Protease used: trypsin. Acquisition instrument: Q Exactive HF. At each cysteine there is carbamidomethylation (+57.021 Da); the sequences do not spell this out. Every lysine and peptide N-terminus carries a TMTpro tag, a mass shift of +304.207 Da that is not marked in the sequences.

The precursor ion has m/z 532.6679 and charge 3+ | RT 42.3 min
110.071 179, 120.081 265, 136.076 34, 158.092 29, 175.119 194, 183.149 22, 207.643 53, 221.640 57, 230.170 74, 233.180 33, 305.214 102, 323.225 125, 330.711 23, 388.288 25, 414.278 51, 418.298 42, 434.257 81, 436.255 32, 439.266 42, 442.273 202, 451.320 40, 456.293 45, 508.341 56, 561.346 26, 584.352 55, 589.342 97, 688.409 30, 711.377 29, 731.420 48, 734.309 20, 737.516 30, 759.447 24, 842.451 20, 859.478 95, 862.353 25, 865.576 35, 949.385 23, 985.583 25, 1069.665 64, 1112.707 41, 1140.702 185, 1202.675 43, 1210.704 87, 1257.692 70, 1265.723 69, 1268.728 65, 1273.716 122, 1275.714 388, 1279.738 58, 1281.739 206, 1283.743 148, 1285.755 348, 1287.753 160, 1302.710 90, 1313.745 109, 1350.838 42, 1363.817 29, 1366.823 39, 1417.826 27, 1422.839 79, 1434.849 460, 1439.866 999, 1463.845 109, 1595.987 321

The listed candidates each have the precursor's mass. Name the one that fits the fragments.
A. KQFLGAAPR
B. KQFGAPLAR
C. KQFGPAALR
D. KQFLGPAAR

Choice B, KQFGAPLAR.

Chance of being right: 99%
Explained peaks: precursor at 1595.99 | imm F at 120.08 | y1 at 175.12 | b5 at 1140.70 | intact tag at 305.21 | y8 at 859.48 | b4 at 1069.67 | y6 at 584.35 | y7 at 731.42 | y4 at 456.29 | y4-NH3 at 439.27 | b7 at 1350.84 | a5 at 1112.71 | b2 at 865.58 | b1 at 737.52 | y1-NH3 at 158.09 | y8-NH3 at 842.45